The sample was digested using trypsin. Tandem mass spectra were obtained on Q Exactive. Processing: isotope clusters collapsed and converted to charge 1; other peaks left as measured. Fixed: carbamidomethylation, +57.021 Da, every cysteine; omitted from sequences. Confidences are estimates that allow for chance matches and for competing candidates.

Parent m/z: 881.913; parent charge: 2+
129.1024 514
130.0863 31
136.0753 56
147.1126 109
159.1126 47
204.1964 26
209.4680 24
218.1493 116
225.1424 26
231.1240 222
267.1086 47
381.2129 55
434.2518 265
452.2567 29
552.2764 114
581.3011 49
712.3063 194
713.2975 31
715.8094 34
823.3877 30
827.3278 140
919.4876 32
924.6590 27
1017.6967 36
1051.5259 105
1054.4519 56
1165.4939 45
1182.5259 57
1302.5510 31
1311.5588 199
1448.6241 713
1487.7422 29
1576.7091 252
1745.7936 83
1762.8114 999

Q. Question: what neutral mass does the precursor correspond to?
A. Take the m/z, subtract 1.00728, multiply what remains by 2, and you get 1761.811 Da.

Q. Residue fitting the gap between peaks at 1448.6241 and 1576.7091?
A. The peaks are 128.0850 apart, matching lysine (K) with residue mass 128.0950.

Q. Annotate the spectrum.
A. 129.1024 [y1-H2O], 130.0863 [y1-NH3], 136.0753 [imm. Y], 147.1126 [y1], 159.1126 [a2], 218.1493 [y2], 267.1086 [int(HE)], 381.2129 [y3], 434.2518 [b4-H2O], 452.2567 [b4], 552.2764 [y6], 581.3011 [b5], 712.3063 [y7], 715.8094 [y13-H2O++], 827.3278 [y8], 1051.5259 [b9], 1054.4519 [y10], 1165.4939 [y11-NH3], 1182.5259 [y11], 1311.5588 [y12], 1448.6241 [y13], 1576.7091 [y14], 1762.8114 [p]

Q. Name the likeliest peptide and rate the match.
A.
1. SVKHEQNIDCGGGYAK (99%)

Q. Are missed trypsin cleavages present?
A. Number missed: 1, directly after K3.